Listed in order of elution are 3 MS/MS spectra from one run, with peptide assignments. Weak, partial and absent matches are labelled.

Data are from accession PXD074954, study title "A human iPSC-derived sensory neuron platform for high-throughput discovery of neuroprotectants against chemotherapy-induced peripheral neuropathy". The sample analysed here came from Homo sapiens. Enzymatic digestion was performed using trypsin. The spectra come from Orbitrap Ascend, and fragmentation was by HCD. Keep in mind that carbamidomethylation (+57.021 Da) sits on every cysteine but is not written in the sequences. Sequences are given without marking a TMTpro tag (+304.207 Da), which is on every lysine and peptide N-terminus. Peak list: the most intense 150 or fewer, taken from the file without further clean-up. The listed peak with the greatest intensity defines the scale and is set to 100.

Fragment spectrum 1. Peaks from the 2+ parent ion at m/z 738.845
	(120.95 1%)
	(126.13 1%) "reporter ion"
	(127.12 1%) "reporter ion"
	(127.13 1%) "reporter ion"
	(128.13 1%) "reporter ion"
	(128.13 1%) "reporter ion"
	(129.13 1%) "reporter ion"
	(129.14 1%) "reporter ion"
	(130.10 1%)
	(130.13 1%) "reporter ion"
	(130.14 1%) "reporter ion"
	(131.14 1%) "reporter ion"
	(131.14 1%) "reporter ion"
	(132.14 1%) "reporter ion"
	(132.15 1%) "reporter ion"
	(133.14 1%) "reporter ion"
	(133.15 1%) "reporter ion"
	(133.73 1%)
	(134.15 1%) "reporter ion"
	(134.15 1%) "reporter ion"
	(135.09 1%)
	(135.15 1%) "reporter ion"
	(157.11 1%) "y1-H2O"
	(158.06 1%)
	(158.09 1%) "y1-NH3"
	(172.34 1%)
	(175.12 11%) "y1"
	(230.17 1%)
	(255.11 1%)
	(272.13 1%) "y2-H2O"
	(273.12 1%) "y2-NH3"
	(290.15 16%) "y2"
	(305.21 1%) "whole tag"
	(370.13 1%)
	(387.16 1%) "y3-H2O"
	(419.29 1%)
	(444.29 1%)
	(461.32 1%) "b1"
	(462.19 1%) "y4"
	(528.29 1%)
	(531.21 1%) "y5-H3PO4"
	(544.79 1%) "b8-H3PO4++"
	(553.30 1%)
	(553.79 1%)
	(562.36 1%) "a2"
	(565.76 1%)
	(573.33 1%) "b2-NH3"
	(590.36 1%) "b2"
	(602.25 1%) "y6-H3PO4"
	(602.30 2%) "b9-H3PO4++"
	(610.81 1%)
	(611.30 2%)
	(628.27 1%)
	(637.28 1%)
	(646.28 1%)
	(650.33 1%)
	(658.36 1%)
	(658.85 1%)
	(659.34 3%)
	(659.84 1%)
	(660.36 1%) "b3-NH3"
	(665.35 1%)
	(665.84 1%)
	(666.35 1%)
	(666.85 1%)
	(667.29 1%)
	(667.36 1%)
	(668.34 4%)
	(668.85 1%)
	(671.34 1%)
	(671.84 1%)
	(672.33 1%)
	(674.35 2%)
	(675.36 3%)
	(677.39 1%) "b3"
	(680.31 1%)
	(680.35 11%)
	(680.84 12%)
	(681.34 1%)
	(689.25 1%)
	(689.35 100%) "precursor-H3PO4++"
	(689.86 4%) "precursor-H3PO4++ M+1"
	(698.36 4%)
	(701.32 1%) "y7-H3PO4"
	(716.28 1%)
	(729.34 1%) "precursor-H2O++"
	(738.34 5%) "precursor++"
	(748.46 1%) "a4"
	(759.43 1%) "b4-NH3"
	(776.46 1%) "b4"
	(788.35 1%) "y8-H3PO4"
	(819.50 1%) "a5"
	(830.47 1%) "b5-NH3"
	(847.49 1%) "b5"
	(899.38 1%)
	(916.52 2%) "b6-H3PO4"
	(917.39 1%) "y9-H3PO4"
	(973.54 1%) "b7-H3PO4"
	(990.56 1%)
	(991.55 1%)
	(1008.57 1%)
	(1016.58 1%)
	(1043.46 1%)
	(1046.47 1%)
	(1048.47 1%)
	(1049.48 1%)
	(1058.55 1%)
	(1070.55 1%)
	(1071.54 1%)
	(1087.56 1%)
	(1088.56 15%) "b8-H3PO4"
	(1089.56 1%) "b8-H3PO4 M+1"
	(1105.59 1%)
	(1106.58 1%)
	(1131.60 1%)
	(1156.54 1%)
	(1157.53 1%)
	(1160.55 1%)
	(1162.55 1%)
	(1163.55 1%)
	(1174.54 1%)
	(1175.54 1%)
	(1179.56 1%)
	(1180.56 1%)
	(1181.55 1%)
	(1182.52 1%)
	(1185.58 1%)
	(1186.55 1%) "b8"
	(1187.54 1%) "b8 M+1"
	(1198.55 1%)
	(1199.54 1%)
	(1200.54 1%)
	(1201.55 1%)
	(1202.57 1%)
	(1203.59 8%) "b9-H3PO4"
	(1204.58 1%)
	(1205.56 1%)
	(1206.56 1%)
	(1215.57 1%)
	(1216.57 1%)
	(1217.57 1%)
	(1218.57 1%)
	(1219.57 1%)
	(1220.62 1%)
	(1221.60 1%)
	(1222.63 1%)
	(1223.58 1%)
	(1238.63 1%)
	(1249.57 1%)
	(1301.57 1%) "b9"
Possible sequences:
1) RESVAS[+79.9663]GDDR at M+1 [tentative]
2) RES[+79.9663]VASGDDR at M+1 [tentative]
Protein's organism: Homo sapiens

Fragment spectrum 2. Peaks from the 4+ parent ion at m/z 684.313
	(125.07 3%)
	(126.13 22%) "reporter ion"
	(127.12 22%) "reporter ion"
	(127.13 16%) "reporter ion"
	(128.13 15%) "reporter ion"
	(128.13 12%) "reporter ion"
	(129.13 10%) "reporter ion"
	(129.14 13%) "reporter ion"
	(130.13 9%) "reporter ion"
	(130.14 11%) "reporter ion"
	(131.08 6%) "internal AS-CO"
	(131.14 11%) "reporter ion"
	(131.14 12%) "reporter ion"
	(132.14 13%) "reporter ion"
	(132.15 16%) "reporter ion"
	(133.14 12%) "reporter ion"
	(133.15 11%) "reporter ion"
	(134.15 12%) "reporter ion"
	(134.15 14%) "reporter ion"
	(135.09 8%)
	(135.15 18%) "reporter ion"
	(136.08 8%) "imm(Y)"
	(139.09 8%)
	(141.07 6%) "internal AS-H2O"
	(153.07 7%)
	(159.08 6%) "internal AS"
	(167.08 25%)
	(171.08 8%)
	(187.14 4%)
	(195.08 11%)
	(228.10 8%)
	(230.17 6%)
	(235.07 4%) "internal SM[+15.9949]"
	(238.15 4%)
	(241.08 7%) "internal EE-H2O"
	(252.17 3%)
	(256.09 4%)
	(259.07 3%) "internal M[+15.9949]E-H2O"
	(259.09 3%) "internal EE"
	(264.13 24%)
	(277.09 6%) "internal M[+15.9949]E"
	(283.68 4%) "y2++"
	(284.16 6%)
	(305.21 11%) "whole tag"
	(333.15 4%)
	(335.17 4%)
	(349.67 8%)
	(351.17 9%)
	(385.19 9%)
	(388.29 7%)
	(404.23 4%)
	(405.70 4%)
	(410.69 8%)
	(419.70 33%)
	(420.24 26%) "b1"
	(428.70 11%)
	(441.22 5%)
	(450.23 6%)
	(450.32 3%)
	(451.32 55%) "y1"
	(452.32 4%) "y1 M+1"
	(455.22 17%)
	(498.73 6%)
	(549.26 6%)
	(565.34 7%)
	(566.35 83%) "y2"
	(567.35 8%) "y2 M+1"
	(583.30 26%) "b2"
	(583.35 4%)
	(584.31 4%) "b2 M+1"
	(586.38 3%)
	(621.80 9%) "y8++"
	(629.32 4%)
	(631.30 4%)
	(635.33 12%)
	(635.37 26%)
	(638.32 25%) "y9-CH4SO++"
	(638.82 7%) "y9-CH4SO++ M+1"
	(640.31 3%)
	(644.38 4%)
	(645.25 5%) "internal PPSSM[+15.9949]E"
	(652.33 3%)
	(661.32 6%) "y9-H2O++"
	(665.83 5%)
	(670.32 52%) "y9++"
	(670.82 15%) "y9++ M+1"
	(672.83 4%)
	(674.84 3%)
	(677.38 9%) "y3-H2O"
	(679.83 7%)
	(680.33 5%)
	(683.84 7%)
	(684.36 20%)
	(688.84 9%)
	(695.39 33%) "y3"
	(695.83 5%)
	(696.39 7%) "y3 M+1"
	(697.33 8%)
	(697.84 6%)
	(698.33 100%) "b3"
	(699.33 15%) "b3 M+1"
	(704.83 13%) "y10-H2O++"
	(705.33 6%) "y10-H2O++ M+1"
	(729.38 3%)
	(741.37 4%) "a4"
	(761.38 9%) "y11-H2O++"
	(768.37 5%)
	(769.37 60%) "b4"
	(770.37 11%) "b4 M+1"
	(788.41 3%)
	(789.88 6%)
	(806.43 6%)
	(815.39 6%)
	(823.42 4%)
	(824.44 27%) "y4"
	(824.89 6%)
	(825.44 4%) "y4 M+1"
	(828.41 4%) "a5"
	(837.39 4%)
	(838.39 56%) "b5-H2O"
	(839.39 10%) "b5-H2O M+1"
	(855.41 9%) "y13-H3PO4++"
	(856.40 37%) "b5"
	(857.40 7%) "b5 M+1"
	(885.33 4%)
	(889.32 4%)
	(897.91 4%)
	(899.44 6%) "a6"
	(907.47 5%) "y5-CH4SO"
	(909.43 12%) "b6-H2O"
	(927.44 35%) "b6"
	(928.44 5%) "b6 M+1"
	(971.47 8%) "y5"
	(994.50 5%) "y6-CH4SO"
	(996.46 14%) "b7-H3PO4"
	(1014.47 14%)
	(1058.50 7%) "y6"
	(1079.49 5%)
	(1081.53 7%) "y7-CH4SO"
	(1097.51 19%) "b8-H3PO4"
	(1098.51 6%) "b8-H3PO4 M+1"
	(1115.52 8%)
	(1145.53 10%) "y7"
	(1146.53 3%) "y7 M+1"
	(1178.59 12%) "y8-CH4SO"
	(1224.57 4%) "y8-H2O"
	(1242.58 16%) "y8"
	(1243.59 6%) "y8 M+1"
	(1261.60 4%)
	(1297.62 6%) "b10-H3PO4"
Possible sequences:
1) DYN[+0.9840]ASAS[+79.9663]TISPPSSM[+15.9949]EEDK [fairly confident]
Backbone bonds with an ion: 15 of 18; Protein's organism: Homo sapiens; Order taken from the database: S7-S10

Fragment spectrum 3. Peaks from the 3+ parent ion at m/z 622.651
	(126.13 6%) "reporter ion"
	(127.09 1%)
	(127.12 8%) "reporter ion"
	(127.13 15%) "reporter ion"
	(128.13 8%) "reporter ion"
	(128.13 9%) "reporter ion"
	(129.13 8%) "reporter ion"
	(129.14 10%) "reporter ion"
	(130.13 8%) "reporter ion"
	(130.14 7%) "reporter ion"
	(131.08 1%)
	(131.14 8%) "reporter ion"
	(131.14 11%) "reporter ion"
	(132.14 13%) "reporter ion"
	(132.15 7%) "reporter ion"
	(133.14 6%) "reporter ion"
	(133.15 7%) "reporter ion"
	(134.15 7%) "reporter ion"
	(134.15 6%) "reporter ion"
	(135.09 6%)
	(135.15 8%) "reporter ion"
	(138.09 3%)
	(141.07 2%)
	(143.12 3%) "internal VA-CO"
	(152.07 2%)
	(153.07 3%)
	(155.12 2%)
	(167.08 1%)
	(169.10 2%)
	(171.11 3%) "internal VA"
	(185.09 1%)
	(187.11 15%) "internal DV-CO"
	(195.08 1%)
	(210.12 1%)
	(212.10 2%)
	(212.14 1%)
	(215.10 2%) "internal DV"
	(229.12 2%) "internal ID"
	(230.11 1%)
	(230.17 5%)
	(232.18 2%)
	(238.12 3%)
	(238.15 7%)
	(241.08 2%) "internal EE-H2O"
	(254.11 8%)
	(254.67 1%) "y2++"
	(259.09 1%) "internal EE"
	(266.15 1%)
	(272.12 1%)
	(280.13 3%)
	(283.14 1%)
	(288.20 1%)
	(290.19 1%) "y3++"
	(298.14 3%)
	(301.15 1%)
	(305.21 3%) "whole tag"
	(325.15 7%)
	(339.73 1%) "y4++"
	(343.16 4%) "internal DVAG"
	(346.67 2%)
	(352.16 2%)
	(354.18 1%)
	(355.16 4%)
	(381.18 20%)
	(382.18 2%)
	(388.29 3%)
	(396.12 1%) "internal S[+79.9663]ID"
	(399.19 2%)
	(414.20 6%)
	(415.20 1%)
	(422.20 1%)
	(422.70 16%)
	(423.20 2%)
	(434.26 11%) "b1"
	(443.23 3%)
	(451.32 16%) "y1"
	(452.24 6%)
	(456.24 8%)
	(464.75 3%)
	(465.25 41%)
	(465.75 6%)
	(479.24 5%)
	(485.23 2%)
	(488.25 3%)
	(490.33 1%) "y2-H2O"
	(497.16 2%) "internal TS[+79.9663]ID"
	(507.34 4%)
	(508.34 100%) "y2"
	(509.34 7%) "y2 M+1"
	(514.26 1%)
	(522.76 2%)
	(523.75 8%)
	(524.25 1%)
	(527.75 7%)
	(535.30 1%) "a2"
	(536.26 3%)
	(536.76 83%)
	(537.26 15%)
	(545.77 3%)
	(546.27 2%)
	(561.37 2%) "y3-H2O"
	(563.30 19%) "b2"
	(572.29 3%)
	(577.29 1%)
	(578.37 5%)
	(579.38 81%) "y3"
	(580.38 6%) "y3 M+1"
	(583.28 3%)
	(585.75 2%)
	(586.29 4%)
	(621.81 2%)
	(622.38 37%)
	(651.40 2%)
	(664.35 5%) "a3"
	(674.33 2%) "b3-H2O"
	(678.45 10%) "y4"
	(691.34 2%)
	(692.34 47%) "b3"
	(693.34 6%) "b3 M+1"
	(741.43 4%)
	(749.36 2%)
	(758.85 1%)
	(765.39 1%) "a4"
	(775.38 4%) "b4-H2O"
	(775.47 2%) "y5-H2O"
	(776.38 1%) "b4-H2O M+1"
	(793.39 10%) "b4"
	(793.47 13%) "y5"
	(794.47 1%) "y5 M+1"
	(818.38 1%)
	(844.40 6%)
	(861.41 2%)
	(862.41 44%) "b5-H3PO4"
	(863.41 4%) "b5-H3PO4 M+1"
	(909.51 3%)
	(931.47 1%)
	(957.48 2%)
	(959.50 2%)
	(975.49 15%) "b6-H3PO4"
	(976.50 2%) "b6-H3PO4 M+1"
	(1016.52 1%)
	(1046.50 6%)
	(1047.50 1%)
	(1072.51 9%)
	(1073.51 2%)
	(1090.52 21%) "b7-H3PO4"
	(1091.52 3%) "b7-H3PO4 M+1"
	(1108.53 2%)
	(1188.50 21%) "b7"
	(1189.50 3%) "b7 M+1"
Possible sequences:
1) EEETS[+79.9663]IDVAGK [confident]
Backbone bonds with an ion: 9 of 10; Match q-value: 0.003; Protein's organism: Homo sapiens; Order taken from the database: S5-I6